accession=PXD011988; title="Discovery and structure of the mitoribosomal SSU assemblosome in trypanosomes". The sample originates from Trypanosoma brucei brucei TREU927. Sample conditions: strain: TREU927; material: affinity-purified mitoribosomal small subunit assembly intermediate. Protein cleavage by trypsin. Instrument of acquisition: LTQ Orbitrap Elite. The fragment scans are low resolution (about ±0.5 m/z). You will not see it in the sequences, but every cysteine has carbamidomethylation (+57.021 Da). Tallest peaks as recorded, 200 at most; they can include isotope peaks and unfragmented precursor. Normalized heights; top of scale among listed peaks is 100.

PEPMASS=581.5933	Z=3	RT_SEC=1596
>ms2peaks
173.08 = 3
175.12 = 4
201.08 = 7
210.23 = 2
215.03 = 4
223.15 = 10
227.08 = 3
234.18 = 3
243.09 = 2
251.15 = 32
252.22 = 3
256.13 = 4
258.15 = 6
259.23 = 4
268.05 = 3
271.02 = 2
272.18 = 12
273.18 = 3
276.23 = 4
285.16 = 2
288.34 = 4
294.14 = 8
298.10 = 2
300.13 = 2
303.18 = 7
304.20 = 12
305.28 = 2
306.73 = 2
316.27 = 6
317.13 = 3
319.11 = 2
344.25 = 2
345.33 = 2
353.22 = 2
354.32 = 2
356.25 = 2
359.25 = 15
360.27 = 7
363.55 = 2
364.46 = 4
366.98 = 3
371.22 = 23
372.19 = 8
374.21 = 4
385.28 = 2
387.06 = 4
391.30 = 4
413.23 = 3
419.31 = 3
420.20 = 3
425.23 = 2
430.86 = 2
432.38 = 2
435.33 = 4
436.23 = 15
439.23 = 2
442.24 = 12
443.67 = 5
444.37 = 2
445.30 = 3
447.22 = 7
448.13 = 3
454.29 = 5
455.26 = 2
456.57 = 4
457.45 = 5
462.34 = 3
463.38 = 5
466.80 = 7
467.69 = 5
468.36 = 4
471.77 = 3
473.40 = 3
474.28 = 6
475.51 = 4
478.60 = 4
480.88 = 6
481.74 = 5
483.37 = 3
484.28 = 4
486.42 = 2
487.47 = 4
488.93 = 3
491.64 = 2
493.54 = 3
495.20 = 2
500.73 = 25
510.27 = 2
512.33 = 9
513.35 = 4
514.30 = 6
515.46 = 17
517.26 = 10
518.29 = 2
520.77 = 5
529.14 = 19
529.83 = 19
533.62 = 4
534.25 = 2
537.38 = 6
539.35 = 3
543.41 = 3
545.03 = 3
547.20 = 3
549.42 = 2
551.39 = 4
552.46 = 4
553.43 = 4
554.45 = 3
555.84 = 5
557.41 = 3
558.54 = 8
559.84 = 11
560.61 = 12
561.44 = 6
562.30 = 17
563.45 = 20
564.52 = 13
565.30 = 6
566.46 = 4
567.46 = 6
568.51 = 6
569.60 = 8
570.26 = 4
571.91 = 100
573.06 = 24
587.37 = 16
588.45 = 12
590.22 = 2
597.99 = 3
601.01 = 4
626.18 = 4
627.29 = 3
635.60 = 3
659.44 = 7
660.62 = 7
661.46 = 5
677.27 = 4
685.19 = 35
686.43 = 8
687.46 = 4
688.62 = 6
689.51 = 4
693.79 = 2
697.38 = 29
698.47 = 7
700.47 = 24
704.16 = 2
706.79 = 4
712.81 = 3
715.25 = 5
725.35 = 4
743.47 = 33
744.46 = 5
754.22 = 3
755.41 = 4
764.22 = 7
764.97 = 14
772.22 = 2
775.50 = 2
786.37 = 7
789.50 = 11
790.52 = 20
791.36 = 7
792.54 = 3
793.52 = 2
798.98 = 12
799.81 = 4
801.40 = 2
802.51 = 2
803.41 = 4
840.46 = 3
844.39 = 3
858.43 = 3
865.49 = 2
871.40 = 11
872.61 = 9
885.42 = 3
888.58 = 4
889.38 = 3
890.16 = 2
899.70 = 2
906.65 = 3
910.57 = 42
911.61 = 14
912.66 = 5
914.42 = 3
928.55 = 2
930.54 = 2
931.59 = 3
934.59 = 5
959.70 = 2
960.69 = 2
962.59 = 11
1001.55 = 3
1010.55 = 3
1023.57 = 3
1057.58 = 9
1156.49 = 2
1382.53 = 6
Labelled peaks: y2 +EK at 276.23, y3 +D at 391.30, y5 +PV at 587.37, y7 +GV at 743.47, b6 at 685.19, b7 +W at 871.40, b7++ at 436.23, b8++ +E at 500.73, b9 +G at 1057.58, b9++ at 529.14, b10 +V at 1156.49, b14++ at 798.98, b2-H2O at 251.15, y7 M+1 at 744.46
Top hit: HMTDAEWEGVPVDEK - confident, 99%
Modified residues: none; Elemental formula: C75H111N19O27S; Monoisotopic mass: 1741.7618 Da; Precursor error: -2.1 ppm; Matched intensity: 17%; Backbone bonds with an ion: 8 of 14; Taxon: Trypanosoma brucei; Measured neutral mass: 1741.758 Da